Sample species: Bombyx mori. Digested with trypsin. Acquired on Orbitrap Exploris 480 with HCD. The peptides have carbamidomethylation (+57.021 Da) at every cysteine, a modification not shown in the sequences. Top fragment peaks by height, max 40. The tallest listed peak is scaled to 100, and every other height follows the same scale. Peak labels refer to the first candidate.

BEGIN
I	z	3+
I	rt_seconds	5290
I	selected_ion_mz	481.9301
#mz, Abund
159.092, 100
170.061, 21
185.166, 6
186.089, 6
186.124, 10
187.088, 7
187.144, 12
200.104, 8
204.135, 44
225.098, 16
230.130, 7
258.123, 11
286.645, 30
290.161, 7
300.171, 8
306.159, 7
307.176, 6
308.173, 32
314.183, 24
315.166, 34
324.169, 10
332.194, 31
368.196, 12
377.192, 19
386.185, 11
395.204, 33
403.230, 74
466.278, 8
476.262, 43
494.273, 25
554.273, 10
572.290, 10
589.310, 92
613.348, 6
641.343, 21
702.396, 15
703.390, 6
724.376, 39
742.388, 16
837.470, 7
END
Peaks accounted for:
mz,ion
159.092,imm W
186.089,int(QG)
186.124,y2-H2O
200.104,int(AQ)
204.135,y2
225.098,int(HS)
230.130,int(WA-CO)
258.123,int(WA)
286.645,y5-NH3^2+
290.161,b3-H2O
300.171,int(LW)
306.159,int(VHS-H2O)
308.173,b3
314.183,y3-H2O
315.166,y3-NH3
324.169,int(VHS)
332.194,y3
377.192,b4-H2O
386.185,int(WAQ)
395.204,b4
403.230,y4
466.278,a5
494.273,b5
589.310,y5
613.348,a6
641.343,b6
702.396,y6
724.376,b7-H2O
742.388,b7
837.470,b8-H2O
Proposed peptide: AVHSVFTLWAQGK (very high, 99%)
Mods: none; Molecular formula: C68H102N18O17; Theoretical neutral mass: 1442.7670 Da; Mass error: +1.0 ppm; Intensity explained: 85%; Backbone bonds with an ion: 9 of 12; Protein match: Enoyl reductase (ER) domain-containing protein (100101183, A0A8R2C9J6); Order not shown by the fragments: A1-H3, G12-K13